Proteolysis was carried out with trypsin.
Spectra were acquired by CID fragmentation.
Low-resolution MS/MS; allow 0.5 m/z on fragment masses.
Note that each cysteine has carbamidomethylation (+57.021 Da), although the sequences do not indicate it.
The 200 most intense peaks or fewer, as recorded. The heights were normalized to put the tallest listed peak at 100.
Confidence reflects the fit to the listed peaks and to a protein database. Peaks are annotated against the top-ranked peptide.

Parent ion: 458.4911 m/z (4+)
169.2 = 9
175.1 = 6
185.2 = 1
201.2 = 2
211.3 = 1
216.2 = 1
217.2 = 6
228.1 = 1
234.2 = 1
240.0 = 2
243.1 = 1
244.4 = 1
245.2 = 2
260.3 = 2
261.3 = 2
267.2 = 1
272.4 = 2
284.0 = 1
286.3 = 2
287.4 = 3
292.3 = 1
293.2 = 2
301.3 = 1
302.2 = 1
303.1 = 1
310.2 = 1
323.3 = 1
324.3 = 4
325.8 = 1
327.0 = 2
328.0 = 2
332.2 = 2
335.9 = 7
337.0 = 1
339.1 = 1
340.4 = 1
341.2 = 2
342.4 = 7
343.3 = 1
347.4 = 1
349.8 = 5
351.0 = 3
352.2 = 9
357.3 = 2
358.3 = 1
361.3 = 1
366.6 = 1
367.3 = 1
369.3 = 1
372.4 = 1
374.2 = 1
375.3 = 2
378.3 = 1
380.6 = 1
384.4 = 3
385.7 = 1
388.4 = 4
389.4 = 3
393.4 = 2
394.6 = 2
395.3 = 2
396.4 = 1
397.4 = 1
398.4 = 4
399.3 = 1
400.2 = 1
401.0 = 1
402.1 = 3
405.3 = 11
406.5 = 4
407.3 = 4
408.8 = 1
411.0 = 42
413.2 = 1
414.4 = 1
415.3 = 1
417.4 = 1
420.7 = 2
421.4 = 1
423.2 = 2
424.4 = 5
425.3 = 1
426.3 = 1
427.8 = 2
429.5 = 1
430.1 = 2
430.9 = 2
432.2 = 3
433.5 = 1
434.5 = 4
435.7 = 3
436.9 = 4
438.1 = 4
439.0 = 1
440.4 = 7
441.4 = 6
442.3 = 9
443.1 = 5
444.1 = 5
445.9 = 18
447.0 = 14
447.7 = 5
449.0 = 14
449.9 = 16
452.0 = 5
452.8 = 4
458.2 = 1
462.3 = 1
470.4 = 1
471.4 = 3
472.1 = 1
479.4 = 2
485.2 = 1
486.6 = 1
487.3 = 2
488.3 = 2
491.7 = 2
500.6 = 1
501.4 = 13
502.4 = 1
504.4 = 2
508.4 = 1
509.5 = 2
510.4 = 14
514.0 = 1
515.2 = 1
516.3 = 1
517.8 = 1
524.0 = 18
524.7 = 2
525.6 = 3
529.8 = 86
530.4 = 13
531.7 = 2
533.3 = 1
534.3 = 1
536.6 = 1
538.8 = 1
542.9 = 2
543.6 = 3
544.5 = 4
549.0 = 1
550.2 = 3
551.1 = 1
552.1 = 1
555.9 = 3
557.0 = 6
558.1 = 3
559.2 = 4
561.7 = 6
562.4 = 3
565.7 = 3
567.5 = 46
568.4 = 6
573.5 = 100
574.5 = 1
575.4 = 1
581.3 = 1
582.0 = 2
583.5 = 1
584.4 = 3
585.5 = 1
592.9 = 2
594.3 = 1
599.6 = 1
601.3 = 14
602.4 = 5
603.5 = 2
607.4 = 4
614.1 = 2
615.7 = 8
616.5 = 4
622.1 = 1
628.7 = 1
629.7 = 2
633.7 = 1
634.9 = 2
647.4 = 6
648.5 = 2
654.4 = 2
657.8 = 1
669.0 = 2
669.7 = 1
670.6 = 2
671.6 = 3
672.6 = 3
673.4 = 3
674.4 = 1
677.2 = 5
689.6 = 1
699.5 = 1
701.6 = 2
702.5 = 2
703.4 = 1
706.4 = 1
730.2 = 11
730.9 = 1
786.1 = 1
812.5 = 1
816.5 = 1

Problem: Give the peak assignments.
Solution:
332.2  y3
411.0  y11^3
445.9  y8^2
501.4  y9-H2O^2
510.4  y9^2
529.8  y14^3
550.2  y5
551.1  y5+i
567.5  y10^2
573.5  y15^3
601.3  b5
602.4  b5+i
647.4  y6
648.5  y6+i
730.2  y13^2

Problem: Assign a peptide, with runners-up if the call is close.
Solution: LMKDLPNEDKPAFGQK (confidence 0.99)

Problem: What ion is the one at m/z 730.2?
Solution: It is y13^2 at m/z 730.2: the last 13 residues (DLPNEDKPAFGQK), charge 2+.

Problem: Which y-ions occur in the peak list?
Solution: y3, y5, y6, y8, y9, y10, y11, y13, y14 and y15.